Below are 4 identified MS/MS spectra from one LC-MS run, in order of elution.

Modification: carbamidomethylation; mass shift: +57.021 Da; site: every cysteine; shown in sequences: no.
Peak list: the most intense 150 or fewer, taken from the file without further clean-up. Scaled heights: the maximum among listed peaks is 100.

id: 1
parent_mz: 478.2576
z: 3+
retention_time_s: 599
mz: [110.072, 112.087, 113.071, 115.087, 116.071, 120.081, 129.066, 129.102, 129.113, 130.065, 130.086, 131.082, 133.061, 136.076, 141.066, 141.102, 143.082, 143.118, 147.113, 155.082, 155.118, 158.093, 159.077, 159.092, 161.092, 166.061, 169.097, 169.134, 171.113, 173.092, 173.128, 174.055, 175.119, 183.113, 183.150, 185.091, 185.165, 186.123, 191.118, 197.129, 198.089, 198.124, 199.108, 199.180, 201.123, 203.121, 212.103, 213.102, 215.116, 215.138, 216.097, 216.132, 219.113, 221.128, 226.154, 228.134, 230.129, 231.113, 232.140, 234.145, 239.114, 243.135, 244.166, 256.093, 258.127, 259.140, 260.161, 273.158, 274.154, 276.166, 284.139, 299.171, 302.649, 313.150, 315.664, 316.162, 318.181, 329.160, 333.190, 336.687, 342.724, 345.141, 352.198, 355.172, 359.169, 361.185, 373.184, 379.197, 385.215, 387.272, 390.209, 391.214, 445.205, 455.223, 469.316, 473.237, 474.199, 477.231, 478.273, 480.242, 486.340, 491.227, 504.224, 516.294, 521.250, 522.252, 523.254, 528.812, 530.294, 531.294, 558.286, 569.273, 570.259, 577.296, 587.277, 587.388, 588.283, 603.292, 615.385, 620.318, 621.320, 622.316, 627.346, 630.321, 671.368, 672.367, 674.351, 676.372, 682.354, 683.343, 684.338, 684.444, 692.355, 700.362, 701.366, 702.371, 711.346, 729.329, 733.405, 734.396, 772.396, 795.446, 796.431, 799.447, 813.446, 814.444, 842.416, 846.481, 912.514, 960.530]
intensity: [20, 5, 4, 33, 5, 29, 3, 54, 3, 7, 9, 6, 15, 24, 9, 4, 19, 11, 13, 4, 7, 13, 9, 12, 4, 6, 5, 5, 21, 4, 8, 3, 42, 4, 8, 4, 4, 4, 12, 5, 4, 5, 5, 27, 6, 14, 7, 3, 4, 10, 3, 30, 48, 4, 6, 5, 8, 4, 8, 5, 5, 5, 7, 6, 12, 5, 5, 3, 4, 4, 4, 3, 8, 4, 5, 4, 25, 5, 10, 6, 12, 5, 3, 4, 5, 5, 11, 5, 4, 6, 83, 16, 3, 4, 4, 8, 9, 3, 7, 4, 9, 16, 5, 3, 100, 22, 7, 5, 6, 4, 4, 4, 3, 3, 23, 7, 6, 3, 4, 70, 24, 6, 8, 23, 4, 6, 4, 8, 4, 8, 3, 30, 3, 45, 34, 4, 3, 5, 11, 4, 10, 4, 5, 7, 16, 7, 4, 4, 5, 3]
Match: AADSKNILVMGGTR - 0.99
Modified residues: none
Calculated mass: 1431.7504 Da
Mass error: +0.4 ppm
Protein match: NAD-dependent epimerase/dehydratase domain-containing protein (LOC100821428, I1IIN2)
Precursor neutral mass: 1431.751 Da
Residues whose order the peaks leave open: D3-S4
Peak identities:
y1+: 175.119
y2+: 276.166
y3+: 333.190
y4+: 390.209
y5+: 521.250
y6+: 620.318
y7+: 733.405
y8+: 846.481
y9+: 960.530
b2+: 143.082
b4+: 345.141
b5+: 473.237
b6+: 587.277
b7+: 700.362
b8+: 813.446
b9+: 912.514
y1-NH3+: 158.093
y2-NH3+: 259.140
y4-NH3+: 373.184
y5-NH3+: 504.224
y6-NH3+: 603.292
b5-H2O+: 455.223
b6-H2O+: 569.273
b7-H2O+: 682.354
b7-NH3+: 683.343
a2+: 115.087
a7+: 672.367
int. GT-CO: 131.082
int. GT-H2O: 141.066
int. GT: 159.077
int. GGT-H2O: 198.089
int. SK-H2O: 198.124
int. GGT: 216.097
int. SK: 216.132
int. NI: 228.134
int. DSKN: 445.205
int. KNIL: 469.316
imm R-NH3: 112.087
imm R: 129.113
y4+ isotope: 391.214
y5+ isotope: 522.252
y5+ 2nd isotope: 523.254
b6+ isotope: 588.283
y6+ isotope: 621.320
b7+ isotope: 701.366
b7+ 2nd isotope: 702.371
b8+ isotope: 814.444

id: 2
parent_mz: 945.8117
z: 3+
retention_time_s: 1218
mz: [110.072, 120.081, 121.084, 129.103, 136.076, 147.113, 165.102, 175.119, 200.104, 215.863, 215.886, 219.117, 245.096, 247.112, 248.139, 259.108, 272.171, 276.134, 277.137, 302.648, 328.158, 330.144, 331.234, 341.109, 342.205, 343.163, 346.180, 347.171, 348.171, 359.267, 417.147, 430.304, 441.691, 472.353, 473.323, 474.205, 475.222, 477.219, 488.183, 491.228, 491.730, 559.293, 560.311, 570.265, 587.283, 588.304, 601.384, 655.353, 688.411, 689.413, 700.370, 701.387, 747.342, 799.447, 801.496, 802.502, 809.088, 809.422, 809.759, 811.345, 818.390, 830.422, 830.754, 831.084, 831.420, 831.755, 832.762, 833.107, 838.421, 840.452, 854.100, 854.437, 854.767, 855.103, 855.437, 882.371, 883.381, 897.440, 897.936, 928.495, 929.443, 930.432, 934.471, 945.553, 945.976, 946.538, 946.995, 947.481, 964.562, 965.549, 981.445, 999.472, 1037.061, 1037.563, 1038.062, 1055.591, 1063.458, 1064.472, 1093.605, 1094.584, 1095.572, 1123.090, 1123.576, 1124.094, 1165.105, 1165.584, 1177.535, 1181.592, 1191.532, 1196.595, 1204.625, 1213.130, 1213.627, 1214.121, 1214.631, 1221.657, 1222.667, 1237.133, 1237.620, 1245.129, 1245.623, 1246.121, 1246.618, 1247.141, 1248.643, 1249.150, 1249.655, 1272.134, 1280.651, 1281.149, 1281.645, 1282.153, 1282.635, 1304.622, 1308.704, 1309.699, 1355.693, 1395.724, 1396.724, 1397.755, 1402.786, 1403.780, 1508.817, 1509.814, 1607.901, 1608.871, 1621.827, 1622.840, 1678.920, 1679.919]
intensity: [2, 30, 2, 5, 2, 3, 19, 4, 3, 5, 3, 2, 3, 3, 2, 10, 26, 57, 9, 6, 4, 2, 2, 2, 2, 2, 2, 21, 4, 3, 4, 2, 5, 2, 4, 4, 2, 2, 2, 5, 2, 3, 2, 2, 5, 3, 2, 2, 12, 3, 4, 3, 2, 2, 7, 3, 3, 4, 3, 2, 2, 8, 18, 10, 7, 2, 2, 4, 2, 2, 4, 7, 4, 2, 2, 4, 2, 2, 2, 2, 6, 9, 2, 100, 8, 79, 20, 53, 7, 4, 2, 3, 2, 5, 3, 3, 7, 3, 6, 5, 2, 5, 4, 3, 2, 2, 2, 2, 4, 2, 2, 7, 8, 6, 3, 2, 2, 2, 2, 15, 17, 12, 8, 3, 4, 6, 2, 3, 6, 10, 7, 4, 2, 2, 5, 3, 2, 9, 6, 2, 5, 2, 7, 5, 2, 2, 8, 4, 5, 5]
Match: FQAPM(ox)GDGTHVAVLSSQEYISQGLRK - 0.99
Modified residues: oxidation on M5
Calculated mass: 2834.4021 Da
Mass error: +3.9 ppm
Protein match: Ribulose bisphosphate carboxylase/oxygenase activase, chloroplastic (LOC100836073, I1IJ15)
Precursor neutral mass: 2834.413 Da
Residues whose order the peaks leave open: F1-Q2, G8-V11, G23-R25
Peak identities:
y1+: 147.113
y4+: 473.323
y5+: 601.384
y6+: 688.411
y7+: 801.496
y8+: 964.562
y9+: 1093.605
y10+: 1221.657
y11+: 1308.704
y12+: 1395.724
y13+: 1508.817
y14+: 1607.901
y15+: 1678.920
y19++: 1037.061
y20++: 1094.584
y21++: 1123.090
y22++: 1196.595
y23++: 1245.129
y23+++: 830.422
y24++: 1280.651
y24+++: 854.100
b2+: 276.134
b3+: 347.171
y1-H2O+: 129.103
y10-NH3+: 1204.625
y23-CH4SO++: 1213.130
y24-CH4SO++: 1248.643
y24-NH3++: 1272.134
b2-NH3+: 259.108
b3-NH3+: 330.144
a2+: 248.139
int. PM(ox)GD: 417.147
imm H: 110.072
imm F: 120.081
imm Y: 136.076
imm F isotope: 121.084
b2+ isotope: 277.137
y6+ isotope: 689.413
y7+ isotope: 802.502
y23+++ isotope: 830.754
y23+++ 2nd isotope: 831.084
y23+++ 3rd isotope: 831.420
y24+++ isotope: 854.437
y24+++ 2nd isotope: 854.767
y24+++ 3rd isotope: 855.103
y19++ isotope: 1037.563
y19++ 2nd isotope: 1038.062
y23-CH4SO++ isotope: 1213.627
y23-CH4SO++ 2nd isotope: 1214.121
y23-CH4SO++ 3rd isotope: 1214.631
y10+ isotope: 1222.667
y23++ isotope: 1245.623
y23++ 2nd isotope: 1246.121
y23++ 3rd isotope: 1246.618
y24-CH4SO++ isotope: 1249.150
y24-CH4SO++ 2nd isotope: 1249.655
y24++ isotope: 1281.149
y24++ 2nd isotope: 1281.645
y24++ 3rd isotope: 1282.153
y11+ isotope: 1309.699
y12+ isotope: 1396.724
y13+ isotope: 1509.814
y15+ isotope: 1679.919

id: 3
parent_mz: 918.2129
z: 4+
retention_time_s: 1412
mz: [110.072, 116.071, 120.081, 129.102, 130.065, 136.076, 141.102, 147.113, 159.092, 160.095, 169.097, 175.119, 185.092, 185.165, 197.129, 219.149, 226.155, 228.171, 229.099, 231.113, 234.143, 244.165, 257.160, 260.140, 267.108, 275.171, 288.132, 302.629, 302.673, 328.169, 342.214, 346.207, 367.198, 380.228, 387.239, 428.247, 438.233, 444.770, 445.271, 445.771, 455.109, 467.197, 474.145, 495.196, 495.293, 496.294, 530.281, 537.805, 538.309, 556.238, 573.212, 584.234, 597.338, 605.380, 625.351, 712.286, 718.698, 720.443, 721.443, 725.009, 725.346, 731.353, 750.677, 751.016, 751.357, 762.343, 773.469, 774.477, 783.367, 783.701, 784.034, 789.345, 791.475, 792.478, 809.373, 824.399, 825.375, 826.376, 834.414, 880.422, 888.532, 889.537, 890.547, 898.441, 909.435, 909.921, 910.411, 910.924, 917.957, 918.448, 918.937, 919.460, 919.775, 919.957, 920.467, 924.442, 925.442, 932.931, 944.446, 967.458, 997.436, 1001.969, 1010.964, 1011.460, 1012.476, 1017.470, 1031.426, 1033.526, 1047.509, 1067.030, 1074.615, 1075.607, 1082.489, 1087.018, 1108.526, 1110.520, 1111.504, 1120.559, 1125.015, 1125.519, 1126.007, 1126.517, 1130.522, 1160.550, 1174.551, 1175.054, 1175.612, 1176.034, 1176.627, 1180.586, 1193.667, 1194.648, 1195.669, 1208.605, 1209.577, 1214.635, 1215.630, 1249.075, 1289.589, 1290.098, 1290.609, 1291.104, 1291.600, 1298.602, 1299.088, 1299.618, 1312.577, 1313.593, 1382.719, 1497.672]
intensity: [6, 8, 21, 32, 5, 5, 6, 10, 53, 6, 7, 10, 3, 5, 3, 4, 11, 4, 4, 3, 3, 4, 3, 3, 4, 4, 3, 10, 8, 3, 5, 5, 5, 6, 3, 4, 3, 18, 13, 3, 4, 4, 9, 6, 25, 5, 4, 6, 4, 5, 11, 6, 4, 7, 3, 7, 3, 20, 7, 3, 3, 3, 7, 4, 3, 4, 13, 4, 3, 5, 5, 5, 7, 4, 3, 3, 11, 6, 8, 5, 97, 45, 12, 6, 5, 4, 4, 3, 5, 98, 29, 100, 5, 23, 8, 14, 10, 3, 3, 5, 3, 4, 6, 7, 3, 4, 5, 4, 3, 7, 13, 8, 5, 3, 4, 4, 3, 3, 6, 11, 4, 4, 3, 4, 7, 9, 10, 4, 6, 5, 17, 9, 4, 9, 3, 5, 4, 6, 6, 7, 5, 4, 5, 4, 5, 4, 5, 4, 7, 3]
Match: STEEHGALVWSDGKHEVASPMVFTWPAPKPGPKP - 0.99
Modified residues: none
Calculated mass: 3668.8086 Da
Mass error: +3.8 ppm
Protein match: Subtilisin-like protease (BRADI_2g51440v3, A0A0Q3N0I0)
Precursor neutral mass: 3668.822 Da
Residues whose order the peaks leave open: S1-H5, G6-A7, S11-D12, G13-K14, H15-A18, P20-M21, F23-T24, P28-K29, P30-P32
Peak identities:
y1+: 116.071
y2+: 244.165
y5+: 495.293
y7+: 720.443
y8+: 791.475
y9+: 888.532
y9++: 444.770
y10+: 1074.615
y10++: 537.805
b5+: 584.234
b7+: 712.286
b8+: 825.375
b9+: 924.442
b10+: 1110.520
b12+: 1312.577
b14+: 1497.672
b18++: 967.458
b19++: 1010.964
b21++: 1125.015
b22++: 1174.551
b22+++: 783.367
b24++: 1298.602
y2-H2O+: 226.155
y4-H2O+: 380.228
b15-NH3++: 809.373
b19-H2O++: 1001.969
b24-H2O++: 1289.589
a5+: 556.238
int. PA-CO: 141.102
int. PA: 169.097
int. SP: 185.092
int. PM: 229.099
int. TW-CO: 260.140
int. EH: 267.108
int. TW: 288.132
int. PMV: 328.169
int. PKPGPK: 605.380
imm H: 110.072
imm F: 120.081
imm W: 159.092
imm W isotope: 160.095
y9++ isotope: 445.271
y9++ 2nd isotope: 445.771
y5+ isotope: 496.294
y10++ isotope: 538.309
y7+ isotope: 721.443
b22+++ isotope: 783.701
b22+++ 2nd isotope: 784.034
y8+ isotope: 792.478
b8+ isotope: 826.376
y9+ isotope: 889.537
y9+ 2nd isotope: 890.547
b9+ isotope: 925.442
b19++ isotope: 1011.460
b21++ isotope: 1125.519
b22++ isotope: 1175.054
b24-H2O++ isotope: 1290.098
b24-H2O++ 2nd isotope: 1290.609
b24-H2O++ 3rd isotope: 1291.104

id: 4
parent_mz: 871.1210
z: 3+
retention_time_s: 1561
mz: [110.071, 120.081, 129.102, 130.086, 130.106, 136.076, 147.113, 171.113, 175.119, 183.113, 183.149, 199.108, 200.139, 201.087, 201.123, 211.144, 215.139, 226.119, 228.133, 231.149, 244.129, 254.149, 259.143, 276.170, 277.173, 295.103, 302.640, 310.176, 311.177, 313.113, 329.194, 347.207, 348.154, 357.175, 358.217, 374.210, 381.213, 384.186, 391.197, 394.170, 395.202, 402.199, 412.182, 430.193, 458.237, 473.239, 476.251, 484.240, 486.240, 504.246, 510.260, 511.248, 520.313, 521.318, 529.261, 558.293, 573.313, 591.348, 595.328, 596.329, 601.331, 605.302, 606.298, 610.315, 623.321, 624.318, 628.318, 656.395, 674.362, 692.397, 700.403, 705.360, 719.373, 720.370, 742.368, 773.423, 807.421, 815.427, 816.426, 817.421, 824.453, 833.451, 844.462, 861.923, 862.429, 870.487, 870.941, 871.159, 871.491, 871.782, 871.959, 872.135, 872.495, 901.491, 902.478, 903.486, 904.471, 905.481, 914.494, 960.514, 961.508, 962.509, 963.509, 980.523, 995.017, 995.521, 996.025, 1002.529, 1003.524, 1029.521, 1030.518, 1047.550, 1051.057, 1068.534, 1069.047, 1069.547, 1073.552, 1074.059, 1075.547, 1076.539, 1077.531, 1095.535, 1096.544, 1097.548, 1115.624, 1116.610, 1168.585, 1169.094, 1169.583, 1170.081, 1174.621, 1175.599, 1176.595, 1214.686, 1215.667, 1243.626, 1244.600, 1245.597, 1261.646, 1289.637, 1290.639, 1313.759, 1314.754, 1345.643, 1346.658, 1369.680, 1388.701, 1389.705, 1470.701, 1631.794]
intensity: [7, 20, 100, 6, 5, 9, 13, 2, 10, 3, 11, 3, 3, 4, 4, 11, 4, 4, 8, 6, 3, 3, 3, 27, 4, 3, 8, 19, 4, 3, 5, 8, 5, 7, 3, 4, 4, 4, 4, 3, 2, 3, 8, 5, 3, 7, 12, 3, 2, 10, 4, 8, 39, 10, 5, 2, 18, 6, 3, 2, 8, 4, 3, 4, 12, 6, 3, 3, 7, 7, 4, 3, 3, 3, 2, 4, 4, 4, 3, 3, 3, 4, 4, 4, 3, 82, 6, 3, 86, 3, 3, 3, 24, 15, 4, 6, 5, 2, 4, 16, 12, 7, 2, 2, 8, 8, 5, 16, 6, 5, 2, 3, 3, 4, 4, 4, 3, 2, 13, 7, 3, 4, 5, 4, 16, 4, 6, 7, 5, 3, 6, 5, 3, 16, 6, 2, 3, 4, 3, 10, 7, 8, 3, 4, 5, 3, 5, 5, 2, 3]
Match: FKAEFPIFDKVDVN(deam)GPNTAPIYK - 0.98
Modified residues: deamidation on N14
Calculated mass: 2610.3370 Da
Mass error: +1.6 ppm
Protein match: Glutathione peroxidase (LOC100823240, I1H099)
Precursor neutral mass: 2610.341 Da
Residues whose order the peaks leave open: F1-K2, P6-I7, D9-K10, P16-N17, P20-I21
Peak identities:
y1+: 147.113
y2+: 310.176
y4+: 520.313
y5+: 591.348
y6+: 692.397
y8+: 903.486
y9+: 960.514
y10+: 1075.547
y11+: 1174.621
y12+: 1289.637
y13+: 1388.701
y18++: 995.017
y21++: 1168.585
b2+: 276.170
b3+: 347.207
b4+: 476.251
b5+: 623.321
b7+: 833.451
b8+: 980.523
b12++: 719.373
y1-H2O+: 129.102
y1-NH3+: 130.086
b2-NH3+: 259.143
b3-H2O+: 329.194
b4-H2O+: 458.237
b5-H2O+: 605.302
b5-NH3+: 606.298
b14-H2O++: 817.421
int. AEF: 348.154
int. PNTA: 384.186
int. FDK: 391.197
int. PIFD: 473.239
int. PIFDK: 601.331
int. PIFDKV: 700.403
imm F: 120.081
imm Y: 136.076
y1-H2O+ isotope: 130.106
b2+ isotope: 277.173
y2+ isotope: 311.177
y4+ isotope: 521.318
y18++ isotope: 995.521
y18++ 2nd isotope: 996.025
y21++ isotope: 1169.094
y12+ isotope: 1290.639
y13+ isotope: 1389.705

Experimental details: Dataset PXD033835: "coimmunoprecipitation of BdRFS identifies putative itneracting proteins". Biological source: Brachypodium distachyon. Experimental condition: material: leaf; health: healthy; extract: co-immunoprecipitation eluate, in-gel trypsin digest. Proteins were subjected to digestion with trypsin. Acquisition: HCD on Q Exactive HF.